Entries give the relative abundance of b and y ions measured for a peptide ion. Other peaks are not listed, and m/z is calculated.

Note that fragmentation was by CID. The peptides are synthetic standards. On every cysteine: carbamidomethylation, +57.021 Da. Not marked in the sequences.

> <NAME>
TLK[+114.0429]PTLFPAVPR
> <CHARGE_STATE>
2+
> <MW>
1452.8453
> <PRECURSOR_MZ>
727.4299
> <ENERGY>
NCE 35
m/z,intensità,assegnazione
272.172,0.05,y2
457.277,0.70,b3
458.269,0.09,b7++
539.330,0.17,y5
554.330,0.04,b4
620.364,0.63,y10++
640.374,0.01,b11++
655.377,0.01,b5
686.398,0.12,y6
768.461,0.05,b6
799.482,0.02,y7
900.530,0.02,y8
915.530,0.11,b7
997.583,1.00,y9
1182.688,0.08,b10
1239.721,0.01,y10
$$$$

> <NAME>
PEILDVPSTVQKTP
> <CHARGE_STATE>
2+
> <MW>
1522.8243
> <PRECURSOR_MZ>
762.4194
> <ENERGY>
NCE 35
m/z,intensità,assegnazione
227.103,0.04,b2
340.187,0.11,b3
345.213,0.03,y3
453.271,0.09,b4
473.272,0.04,y4
536.288,0.02,y10++
568.298,0.18,b5
572.340,0.04,y5
592.830,0.02,y11++
649.372,0.13,y12++
654.364,0.21,b12++
667.366,0.41,b6
673.388,0.19,y6
704.888,1.00,b13++
851.451,0.03,b8
857.473,0.49,y8
952.499,0.04,b9
956.541,0.21,y9
1051.567,0.10,b10
1071.568,0.12,y10
1179.626,0.11,b11
1184.652,0.07,y11
1297.736,0.03,y12
1307.721,0.11,b12
1408.768,0.03,b13
$$$$

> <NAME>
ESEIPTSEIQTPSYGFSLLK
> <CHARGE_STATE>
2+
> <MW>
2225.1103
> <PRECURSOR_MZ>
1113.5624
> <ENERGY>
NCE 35
m/z,intensità,assegnazione
346.124,0.02,b3
459.209,0.04,b4
460.313,0.03,y4
607.381,0.01,y5
620.832,0.01,y11++
657.309,0.05,b6
664.403,0.07,y6
741.896,0.02,y13++
744.341,0.02,b7
785.412,0.02,y14++
827.466,0.05,y7
835.935,0.02,y15++
873.384,0.07,b8
884.462,1.00,y16++
914.498,0.04,y8
941.004,0.15,y17++
986.468,0.12,b9
1005.525,0.03,y18++
1011.551,0.78,y9
1049.041,0.05,y19++
1215.574,0.16,b11
1240.657,0.22,y11
1353.741,0.17,y12
1399.659,0.02,b13
1482.784,0.07,y13
1562.722,0.02,b14
1569.816,0.06,y14
1670.864,0.01,y15
1766.812,0.01,b16
1767.916,0.28,y16
$$$$

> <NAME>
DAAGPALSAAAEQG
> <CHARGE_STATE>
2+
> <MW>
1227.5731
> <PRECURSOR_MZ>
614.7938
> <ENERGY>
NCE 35
m/z,intensità,assegnazione
187.071,0.05,b2
204.098,0.08,y2
258.108,0.09,b3
315.130,0.08,b4
333.140,0.09,y3
404.178,0.20,y4
412.183,0.03,b5
475.215,0.19,y5
483.220,0.11,b6
546.252,0.21,y6
596.304,1.00,b7
633.284,0.72,y7
683.336,0.19,b8
746.368,0.10,y8
754.373,0.14,b9
825.410,0.39,b10
896.447,0.31,b11
914.458,0.07,y10
971.479,0.20,y11
1025.490,0.21,b12
$$$$

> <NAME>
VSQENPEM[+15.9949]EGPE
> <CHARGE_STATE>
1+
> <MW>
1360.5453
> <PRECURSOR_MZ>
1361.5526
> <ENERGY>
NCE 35
m/z,intensità,assegnazione
558.252,0.03,b5
578.213,0.03,y5
655.305,0.01,b6
707.255,0.03,y6
784.347,0.05,b7
804.308,1.00,y7
918.351,0.32,y8
931.383,0.26,b8
1047.394,0.09,y9
1060.425,0.80,b9
1117.447,0.64,b10
1175.452,0.26,y10
1214.499,0.08,b11
1262.484,0.02,y11
$$$$

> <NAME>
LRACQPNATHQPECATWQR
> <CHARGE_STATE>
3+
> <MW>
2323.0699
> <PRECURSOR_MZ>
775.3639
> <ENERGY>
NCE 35
m/z,intensità,assegnazione
303.178,0.02,y2
456.229,0.09,b8++
489.257,0.07,y3
501.260,0.04,b4
524.237,0.04,y8++
575.283,0.17,b10++
588.267,0.04,y9++
590.305,0.11,y4
629.319,0.15,b5
639.312,0.93,b11++
656.796,0.07,y10++
661.342,0.07,y5
687.838,0.04,b12++
707.320,0.07,y11++
726.372,0.04,b6
742.839,0.07,y12++
752.360,0.07,b13++
821.372,0.07,y6
840.414,0.07,b7
848.386,0.07,y14++
911.452,0.07,b8
912.416,0.04,y15++
918.417,0.07,b16++
950.415,0.07,y7
1011.457,0.04,b17++
1012.499,0.24,b9
1027.950,0.04,y17++
1047.468,1.00,y8
1075.486,0.07,b18++
1149.558,0.11,b10
1175.526,0.13,y9
1277.617,0.04,b11
1312.585,0.04,y10
$$$$

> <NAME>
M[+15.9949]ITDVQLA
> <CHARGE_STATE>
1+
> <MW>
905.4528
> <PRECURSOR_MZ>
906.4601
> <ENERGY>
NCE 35
m/z,intensità,assegnazione
261.127,0.01,b2
331.198,0.01,y3
362.174,0.02,b3
477.201,0.09,b4
576.270,0.33,b5
646.341,0.05,y6
704.328,0.31,b6
817.412,1.00,b7
$$$$

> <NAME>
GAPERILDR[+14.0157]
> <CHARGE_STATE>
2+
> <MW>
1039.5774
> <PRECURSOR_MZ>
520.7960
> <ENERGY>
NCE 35
m/z,intensità,assegnazione
189.135,0.45,y1
304.162,0.03,y2
343.719,0.30,y5++
408.240,0.02,y6++
417.246,0.06,y3
426.732,0.05,b8++
456.767,0.19,y7++
492.285,0.09,y8++
511.262,0.27,b5
530.330,0.10,y4
624.346,0.03,b6
737.430,0.05,b7
852.457,1.00,b8
$$$$

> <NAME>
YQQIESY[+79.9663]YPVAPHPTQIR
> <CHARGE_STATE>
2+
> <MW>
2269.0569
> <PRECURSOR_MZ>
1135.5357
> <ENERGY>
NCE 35
m/z,intensità,assegnazione
420.188,0.03,b3
517.309,0.02,y4
533.272,0.04,b4
614.362,0.28,y5
639.851,0.02,y11++
662.314,0.05,b5
749.346,0.02,b6
751.421,0.04,y6
804.882,0.02,y13++
828.858,0.02,b13++
848.474,0.87,y7
877.385,0.02,b14++
919.511,0.91,y8
925.945,0.05,y15++
927.909,0.01,b15++
989.975,0.04,y16++
992.376,0.09,b7
1018.579,0.09,y9
1054.004,0.03,y17++
1115.632,1.00,y10
1155.439,0.10,b8
1252.492,0.02,b9
1278.695,0.37,y11
1351.561,0.21,b10
1422.598,0.16,b11
1521.725,0.07,y12
1608.757,0.20,y13
1656.709,0.17,b13
1737.800,0.05,y14
1753.762,0.02,b14
1850.884,0.02,y15
1982.868,0.01,b16
$$$$

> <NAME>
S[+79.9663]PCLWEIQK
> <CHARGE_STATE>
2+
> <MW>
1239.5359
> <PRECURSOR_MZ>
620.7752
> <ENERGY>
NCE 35
m/z,intensità,assegnazione
265.058,0.04,b2
275.171,0.10,y2
388.255,0.24,y3
408.734,0.02,y6++
425.089,0.25,b3
488.750,0.69,y7++
517.298,0.83,y4
537.276,0.10,y8++
538.173,0.40,b4
703.377,1.00,y5
724.252,0.23,b5
816.461,0.61,y6
853.295,0.12,b6
966.379,0.10,b7
976.492,0.13,y7
1094.438,0.14,b8
$$$$

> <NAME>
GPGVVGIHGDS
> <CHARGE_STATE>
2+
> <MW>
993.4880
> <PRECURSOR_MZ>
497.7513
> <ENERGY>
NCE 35
m/z,intensità,assegnazione
155.081,0.04,b2
212.103,0.09,b3
293.135,0.02,y6++
311.171,0.30,b4
342.669,0.01,y7++
392.203,0.03,y8++
410.240,0.24,b5
415.157,0.13,y4
420.714,0.02,y9++
445.230,0.22,b10++
467.261,0.04,b6
469.241,0.10,y10++
528.241,0.04,y5
580.345,0.06,b7
585.263,0.48,y6
684.331,1.00,y7
717.404,0.06,b8
783.400,0.04,y8
840.421,0.13,y9
889.453,0.01,b10
$$$$

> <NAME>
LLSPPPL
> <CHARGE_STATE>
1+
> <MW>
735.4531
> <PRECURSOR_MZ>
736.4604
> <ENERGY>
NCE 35
m/z,intensità,assegnazione
229.155,0.06,y2
326.207,0.21,y3
423.260,1.00,y4
508.313,0.03,b5
510.292,0.22,y5
$$$$